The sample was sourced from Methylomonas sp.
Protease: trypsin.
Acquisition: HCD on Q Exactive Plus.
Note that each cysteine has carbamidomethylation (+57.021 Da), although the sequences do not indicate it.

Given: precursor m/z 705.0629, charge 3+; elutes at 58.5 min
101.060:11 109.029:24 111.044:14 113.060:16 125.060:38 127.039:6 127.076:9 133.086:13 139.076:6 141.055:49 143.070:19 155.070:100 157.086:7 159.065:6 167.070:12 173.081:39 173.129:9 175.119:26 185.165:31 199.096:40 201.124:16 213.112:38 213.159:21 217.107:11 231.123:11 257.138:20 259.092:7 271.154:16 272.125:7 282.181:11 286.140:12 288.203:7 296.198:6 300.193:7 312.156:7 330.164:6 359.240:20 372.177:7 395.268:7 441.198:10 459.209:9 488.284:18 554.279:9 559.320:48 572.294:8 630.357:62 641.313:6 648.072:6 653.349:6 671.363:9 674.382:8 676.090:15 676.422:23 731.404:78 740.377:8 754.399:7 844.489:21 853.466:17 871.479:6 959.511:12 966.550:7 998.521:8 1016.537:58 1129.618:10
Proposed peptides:
#1 VLSLEELSLLGDLTAAEALR: 99%
Modifications: none
Elemental formula: C93H161N23O32
Matched intensity: 48%
Bonds covered: 15 of 19
Order taken from the database: V1-L2, L4-E6, L7-S8
Interpreted peaks: y(7) = 731.404, y(6) = 630.357, y(10) = 1016.537, y(5) = 559.320, a(2) = 185.165, y(1) = 175.119, y(8) = 844.489, b(2) = 213.159, y(3) = 359.240, y(4) = 488.284, b(8)-H2O = 853.466, internal-LS = 201.124, y(9) = 959.511, internal-LGD = 286.140, b(3)-H2O = 282.181, y(11) = 1129.618, b(6) = 671.363, internal-LS-CO = 173.129, internal-SLEE = 459.209, y(10)-H2O = 998.521, internal-LEE = 372.177, b(4)-H2O = 395.268, b(9)-H2O = 966.550, internal-EE = 259.092, internal-AAE = 272.125, y(2) = 288.203, b(3) = 300.193, internal-SLE-H2O = 312.156, b(8) = 871.479, internal-SLE = 330.164, b(6)-H2O = 653.349